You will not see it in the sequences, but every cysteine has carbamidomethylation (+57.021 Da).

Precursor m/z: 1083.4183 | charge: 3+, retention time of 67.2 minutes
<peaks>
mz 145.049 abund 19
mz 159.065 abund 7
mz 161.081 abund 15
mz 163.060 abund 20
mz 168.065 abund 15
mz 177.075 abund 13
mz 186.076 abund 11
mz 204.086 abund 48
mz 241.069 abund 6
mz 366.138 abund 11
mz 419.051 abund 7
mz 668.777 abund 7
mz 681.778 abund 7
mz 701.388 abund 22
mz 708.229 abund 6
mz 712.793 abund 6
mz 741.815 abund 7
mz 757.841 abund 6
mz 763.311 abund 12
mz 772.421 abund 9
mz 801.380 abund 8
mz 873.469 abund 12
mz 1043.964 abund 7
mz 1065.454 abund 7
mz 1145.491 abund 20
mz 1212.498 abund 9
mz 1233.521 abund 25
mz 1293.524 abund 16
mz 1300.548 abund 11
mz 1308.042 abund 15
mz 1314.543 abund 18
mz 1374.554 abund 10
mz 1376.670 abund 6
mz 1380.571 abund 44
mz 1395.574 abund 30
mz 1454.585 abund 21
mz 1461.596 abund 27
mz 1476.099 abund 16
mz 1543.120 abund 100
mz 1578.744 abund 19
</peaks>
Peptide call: none found
Observed mass: 3247.233 Da

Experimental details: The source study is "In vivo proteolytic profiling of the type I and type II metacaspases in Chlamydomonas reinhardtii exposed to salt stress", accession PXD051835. The specimen is from Chlamydomonas reinhardtii. Proteins were digested with trypsin. MS/MS acquired on Q Exactive HF.